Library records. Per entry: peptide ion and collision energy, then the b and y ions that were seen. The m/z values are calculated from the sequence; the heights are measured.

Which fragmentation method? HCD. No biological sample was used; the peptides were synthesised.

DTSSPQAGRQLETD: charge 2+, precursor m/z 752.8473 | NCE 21
134.045,4% (y1)
217.082,12% (b2)
235.092,52% (y2)
304.114,2% (b3)
364.135,17% (y3)
391.146,12% (b4)
477.219,5% (y4)
488.199,1% (b5)
514.741,3% (b10^2+)
557.778,100% (y10^2+)
571.283,9% (b11^2+)
601.294,24% (y11^2+)
605.278,5% (y5)
616.257,7% (b6)
635.805,69% (b12^2+)
644.810,23% (y12^2+)
686.329,54% (b13^2+)
687.294,12% (b7)
695.334,3% (y13^2+)
761.379,5% (y6)
818.400,24% (y7)
889.437,14% (y8)
900.417,5% (b9)
1017.496,3% (y9)
1028.476,7% (b10)
1114.549,38% (y10)
1141.560,20% (b11)
1201.581,4% (y11)
1270.602,22% (b12)
1288.613,2% (y12)

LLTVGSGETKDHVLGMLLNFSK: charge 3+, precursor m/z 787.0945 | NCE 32
147.113,30% (y1)
227.175,76% (b2)
234.145,26% (y2)
328.223,35% (b3)
381.213,21% (y3)
495.256,35% (y4)
608.340,30% (y5)
619.822,11% (b12^2+)
669.357,13% (b13^2+)
721.424,17% (y6)
801.937,17% (y14^2+)
866.459,9% (y15^2+)
894.969,26% (y16^2+)
909.486,58% (y8)
938.485,26% (y17^2+)
966.996,100% (y18^2+)
1016.530,43% (y19^2+)
1022.570,67% (y9)
1067.054,71% (y20^2+)
1121.639,24% (y10)
1123.596,15% (y21^2+)
1258.698,13% (y11)
1373.725,22% (y12)

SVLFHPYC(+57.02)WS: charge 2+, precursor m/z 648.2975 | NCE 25
106.050,7% (y1)
187.108,32% (b2)
292.129,27% (y2)
300.192,10% (b3)
447.260,2% (b4)
452.160,6% (y3)
502.737,11% (b8^2+)
555.247,4% (y8^2+)
584.319,20% (b5)
595.776,9% (b9^2+)
615.223,1% (y4)
681.372,2% (b6)
712.276,15% (y5)
844.435,14% (b7)
849.335,7% (y6)
996.403,16% (y7)
1004.466,100% (b8)
1109.487,47% (y8)
1190.545,11% (b9)
1208.556,1% (y9)

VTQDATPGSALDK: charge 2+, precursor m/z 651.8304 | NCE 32
147.113,3% (y1)
201.123,12% (b2)
262.140,7% (y2)
329.182,1% (b3)
344.187,7% (y7^2+)
375.224,5% (y3)
394.711,1% (y8^2+)
444.209,5% (b4)
446.261,5% (y4)
515.246,2% (b5)
533.293,3% (y5)
551.772,3% (y11^2+)
590.314,6% (y6)
602.296,2% (y12^2+)
616.294,2% (b6)
687.367,100% (y7)
713.346,1% (b7)
788.415,26% (y8)
859.452,20% (y9)
974.479,36% (y10)
1102.537,9% (y11)
1203.585,3% (y12)

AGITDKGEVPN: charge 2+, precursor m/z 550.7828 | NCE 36
129.066,1% (b2)
133.061,7% (y1)
230.114,100% (y2)
242.150,4% (b3)
329.182,2% (y3)
343.198,4% (b4)
386.695,1% (b8^2+)
458.225,3% (y4)
586.320,4% (b6)
643.341,6% (y6)
758.368,2% (y7)
772.384,20% (b8)
859.416,3% (y8)
871.452,10% (b9)

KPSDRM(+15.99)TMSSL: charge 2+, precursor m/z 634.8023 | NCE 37
132.102,18% (y1)
219.134,26% (y2)
226.155,20% (b2)
306.166,7% (y3)
428.214,7% (b4)
482.223,11% (b8^2+)
525.739,10% (b9^2+)
569.255,11% (b10^2+)
570.755,6% (y10^2+)
841.391,8% (y7)
956.418,5% (y8)
963.439,23% (b8)
1043.450,39% (y9)
1140.502,100% (y10)

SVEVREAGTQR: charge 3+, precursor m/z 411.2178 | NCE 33
175.119,9% (y1)
187.108,8% (b2)
303.178,1% (y2)
316.150,1% (b3)
350.685,1% (b6^2+)
404.225,1% (y3)
409.217,3% (y7^2+)
458.752,39% (y8^2+)
461.247,6% (y4)
465.238,1% (b9^2+)
523.273,100% (y9^2+)
532.284,7% (y5)
572.807,8% (y10^2+)
661.326,6% (y6)
700.362,1% (b6)
828.421,1% (b8)